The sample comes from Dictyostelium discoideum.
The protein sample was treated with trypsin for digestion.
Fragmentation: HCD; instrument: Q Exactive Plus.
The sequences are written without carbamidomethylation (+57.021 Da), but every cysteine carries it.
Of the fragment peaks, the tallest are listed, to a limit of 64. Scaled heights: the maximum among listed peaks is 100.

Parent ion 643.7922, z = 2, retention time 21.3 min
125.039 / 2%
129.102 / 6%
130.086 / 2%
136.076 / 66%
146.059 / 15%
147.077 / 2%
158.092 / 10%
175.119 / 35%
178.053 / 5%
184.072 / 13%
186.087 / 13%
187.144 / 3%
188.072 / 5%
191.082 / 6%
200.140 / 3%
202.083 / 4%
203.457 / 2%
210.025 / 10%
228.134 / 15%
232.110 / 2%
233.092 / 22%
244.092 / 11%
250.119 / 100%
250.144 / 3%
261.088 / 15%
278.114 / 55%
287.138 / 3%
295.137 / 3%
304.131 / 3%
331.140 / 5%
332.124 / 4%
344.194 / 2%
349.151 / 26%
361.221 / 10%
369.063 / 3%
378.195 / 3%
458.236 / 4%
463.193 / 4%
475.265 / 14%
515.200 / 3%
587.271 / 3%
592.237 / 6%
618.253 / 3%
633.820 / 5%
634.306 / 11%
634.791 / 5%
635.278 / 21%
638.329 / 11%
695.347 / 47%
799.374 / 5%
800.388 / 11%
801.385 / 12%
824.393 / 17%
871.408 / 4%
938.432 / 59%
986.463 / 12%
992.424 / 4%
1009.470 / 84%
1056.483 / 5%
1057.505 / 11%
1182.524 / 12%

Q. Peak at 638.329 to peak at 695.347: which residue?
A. They sit 57.018 apart, and that matches glycine (G) (residue mass 57.021).

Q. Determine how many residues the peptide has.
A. Number of residues: 11.

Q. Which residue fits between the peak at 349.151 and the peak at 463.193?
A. The gap is 114.042, which matches asparagine (N), residue mass 114.043.

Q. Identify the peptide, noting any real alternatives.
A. NYANEGYNSVR (99%)

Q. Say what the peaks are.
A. 175.12 [y(1)], 361.22 [y(3)], 475.27 [y(4)], 638.33 [y(5)], 695.35 [y(6)], 824.39 [y(7)], 938.43 [y(8)], 1009.47 [y(9)], 278.11 [b(2)], 349.15 [b(3)], 463.19 [b(4)], 592.24 [b(5)], 158.09 [y(1)-NH3], 344.19 [y(3)-NH3], 458.24 [y(4)-NH3], 261.09 [b(2)-NH3], 331.14 [b(3)-H2O], 332.12 [b(3)-NH3], 250.12 [a(2)], 634.79 [precursor-H2O(2+)], 635.28 [precursor-NH3(2+)], 184.07 [internal NS-H2O], 186.09 [internal AN], 202.08 [internal NS], 244.09 [internal NE], 136.08 [immonium Y]

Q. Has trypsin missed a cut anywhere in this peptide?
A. None present.

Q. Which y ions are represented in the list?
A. y1, y3, y4, y5, y6, y7, y8 and y9.

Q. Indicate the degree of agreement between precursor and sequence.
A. Calculated m/z 643.7916 implies an error of +0.9 ppm.

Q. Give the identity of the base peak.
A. m/z 250.119 is due to a(2), that is, the first 2 residues (NY), charge 1+, minus CO.